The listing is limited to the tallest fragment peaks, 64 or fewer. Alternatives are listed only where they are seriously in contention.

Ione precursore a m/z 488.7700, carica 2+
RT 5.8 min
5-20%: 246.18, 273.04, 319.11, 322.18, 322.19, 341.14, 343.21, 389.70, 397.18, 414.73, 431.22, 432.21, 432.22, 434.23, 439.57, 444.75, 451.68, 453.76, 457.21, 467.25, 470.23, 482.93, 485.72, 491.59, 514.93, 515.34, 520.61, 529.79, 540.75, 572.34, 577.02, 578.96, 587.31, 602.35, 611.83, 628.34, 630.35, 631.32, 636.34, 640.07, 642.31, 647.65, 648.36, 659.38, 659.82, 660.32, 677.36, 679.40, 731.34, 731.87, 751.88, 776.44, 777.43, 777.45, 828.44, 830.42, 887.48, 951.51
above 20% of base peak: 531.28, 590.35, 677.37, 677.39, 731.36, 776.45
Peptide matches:
1. AEVSTKDVK, 99%
Modified residues: none; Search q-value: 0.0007; Protein: Carbamoyl-phosphate synthase [ammonia], mitochondrial (Cps1, Q8C196); Precursor neutral mass: 975.525 Da
Identified fragments:
246.18 → y2
432.21 → internal STKD
470.23 → b5-H2O
572.34 → y5-H2O
590.35 → y5
659.38 → y6-H2O
677.39 → y6
731.36 → b7
776.45 → y7
830.42 → b8
887.48 → y8-H2O

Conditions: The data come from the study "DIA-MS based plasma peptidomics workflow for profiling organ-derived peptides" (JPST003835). The sample derives from Mus musculus. Sample conditions: material: liver; extract: endogenous peptide extract. Undigested sample; no protease applied. The mass spectrometer was timsTOF HT.